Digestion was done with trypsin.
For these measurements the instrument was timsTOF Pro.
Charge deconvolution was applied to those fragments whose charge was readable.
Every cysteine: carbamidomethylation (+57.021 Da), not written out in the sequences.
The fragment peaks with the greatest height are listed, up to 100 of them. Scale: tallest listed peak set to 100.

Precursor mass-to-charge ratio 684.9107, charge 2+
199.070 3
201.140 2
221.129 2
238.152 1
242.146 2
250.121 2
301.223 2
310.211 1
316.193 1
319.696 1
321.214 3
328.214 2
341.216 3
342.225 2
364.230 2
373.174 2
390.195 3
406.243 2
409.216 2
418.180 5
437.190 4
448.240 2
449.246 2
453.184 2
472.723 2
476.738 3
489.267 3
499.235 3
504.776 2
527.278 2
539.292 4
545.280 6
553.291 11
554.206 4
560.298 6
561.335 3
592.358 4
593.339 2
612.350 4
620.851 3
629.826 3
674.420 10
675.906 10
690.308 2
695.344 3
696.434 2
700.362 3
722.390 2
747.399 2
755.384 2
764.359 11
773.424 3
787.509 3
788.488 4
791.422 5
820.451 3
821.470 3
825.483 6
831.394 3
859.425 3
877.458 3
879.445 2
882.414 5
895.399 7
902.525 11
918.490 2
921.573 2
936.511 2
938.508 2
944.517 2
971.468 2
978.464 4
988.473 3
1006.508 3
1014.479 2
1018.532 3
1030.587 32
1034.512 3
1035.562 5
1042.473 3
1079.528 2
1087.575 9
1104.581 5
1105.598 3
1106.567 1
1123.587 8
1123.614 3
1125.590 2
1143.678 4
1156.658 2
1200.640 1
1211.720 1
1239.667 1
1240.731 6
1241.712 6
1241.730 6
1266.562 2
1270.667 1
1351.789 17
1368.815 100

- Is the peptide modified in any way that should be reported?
  No modifications to list.

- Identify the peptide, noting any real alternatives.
  KPIQDLLLSSVR (very high)

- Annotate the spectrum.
  561.335 [y5]; 674.420 [y6]; 787.509 [y7]; 902.525 [y8]; 1030.587 [y9]; 1143.678 [y10]; 1240.731 [y11]; 921.573 [b8]; 612.350 [y11-NH3++]; 675.906 [precursor-H2O++]; 1368.815 [precursor]; 1241.730 [y11 M+1]

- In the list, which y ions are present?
  y5, y6, y7, y8, y9, y10 and y11.

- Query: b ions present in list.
  b8.